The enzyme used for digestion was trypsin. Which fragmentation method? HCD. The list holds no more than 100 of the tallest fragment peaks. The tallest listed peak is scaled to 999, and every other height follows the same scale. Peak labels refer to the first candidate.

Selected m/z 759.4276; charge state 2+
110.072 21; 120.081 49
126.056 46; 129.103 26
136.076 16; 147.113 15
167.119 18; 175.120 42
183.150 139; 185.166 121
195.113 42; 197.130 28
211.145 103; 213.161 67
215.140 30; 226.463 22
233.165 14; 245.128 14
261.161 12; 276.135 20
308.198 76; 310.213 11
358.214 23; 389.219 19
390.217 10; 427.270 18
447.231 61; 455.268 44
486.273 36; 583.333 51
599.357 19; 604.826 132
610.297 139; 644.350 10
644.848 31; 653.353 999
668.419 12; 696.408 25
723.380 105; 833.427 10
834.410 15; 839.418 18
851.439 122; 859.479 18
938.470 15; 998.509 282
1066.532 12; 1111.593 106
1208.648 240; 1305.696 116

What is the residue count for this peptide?
A total of 13 residues.

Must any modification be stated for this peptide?
No, none to report.

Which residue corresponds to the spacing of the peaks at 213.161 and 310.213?
Spacing 97.052 -> proline (P), residue mass 97.053.

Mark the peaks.
175.120 = y(1), 447.231 = y(4), 610.297 = y(5), 723.380 = y(6), 851.439 = y(7), 998.509 = y(8), 1111.593 = y(9), 1208.648 = y(10), 604.826 = y(10)++, 1305.696 = y(11), 653.353 = y(11)++, 213.161 = b(2), 310.213 = b(3), 245.128 = y(2)-NH3, 833.427 = y(7)-H2O, 834.410 = y(7)-NH3, 644.350 = y(11)-H2O++, 185.166 = a(2), 167.119 = int(PP-CO), 183.150 = int(LP-CO), 195.113 = int(PP), 211.145 = int(LP), 233.165 = int(IF-CO), 261.161 = int(IF), 276.135 = int(FQ), 308.198 = int(LPP), 358.214 = int(PIF), 389.219 = int(IFQ), 455.268 = int(PPIF), 486.273 = int(PIFQ), 599.357 = int(PIFQI), 696.408 = int(PPIFQI), 120.081 = imm F, 136.076 = imm Y

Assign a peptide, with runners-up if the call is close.
1) VLPPIFQIYGQSR (99%)